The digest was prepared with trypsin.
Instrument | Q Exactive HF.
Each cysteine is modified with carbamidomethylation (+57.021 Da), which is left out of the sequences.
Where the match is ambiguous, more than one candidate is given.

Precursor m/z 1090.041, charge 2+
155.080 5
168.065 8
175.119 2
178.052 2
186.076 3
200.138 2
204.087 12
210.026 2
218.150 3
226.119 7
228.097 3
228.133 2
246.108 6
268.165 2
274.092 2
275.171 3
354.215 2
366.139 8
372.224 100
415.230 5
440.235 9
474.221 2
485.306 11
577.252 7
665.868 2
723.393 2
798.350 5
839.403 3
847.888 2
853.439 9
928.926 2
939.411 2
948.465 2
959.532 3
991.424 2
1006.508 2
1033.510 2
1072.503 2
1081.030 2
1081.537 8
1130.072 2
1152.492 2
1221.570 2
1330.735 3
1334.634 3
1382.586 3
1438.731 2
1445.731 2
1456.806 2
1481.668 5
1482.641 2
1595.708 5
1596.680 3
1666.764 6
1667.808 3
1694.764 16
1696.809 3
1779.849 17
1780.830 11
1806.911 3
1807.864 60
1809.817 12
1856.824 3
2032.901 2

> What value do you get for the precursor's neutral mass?
2178.067 Da, i.e. (m/z − 1.00728) × 2.

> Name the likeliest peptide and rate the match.
  SSALDMEN[Deamidated]FRTEVNVLPGAK (95%)

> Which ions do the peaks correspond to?
372.224 = y4, 1807.864 = b16, 1779.849 = a16, 1694.764 = b15, 485.306 = y5, 853.439 = y15^2+, 1081.537 = p-NH3^2+, 226.119 = PGA internal, 1666.764 = a15, 246.108 = b3, 798.350 = b14^2+, 1481.668 = b13, 155.080 = PG internal, 1595.708 = b14, 275.171 = y3, 1382.586 = b12, 228.097 = b3-H2O, 1330.735 = y12, 218.150 = y2, 1152.492 = b10, 847.888 = b15^2+, 200.138 = y2-H2O, 268.165 = LPG internal, 474.221 = b5, 354.215 = y4-H2O, 665.868 = y12^2+, 1081.030 = p-H2O^2+, 723.393 = y13^2+

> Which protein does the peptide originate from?
Inter-alpha-trypsin inhibitor heavy chain H2 (ITIH2, P19823), residues 157 to 176.

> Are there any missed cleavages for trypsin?
1, after R10.

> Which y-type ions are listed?
y2, y3, y4, y5, y12, y13 and y15.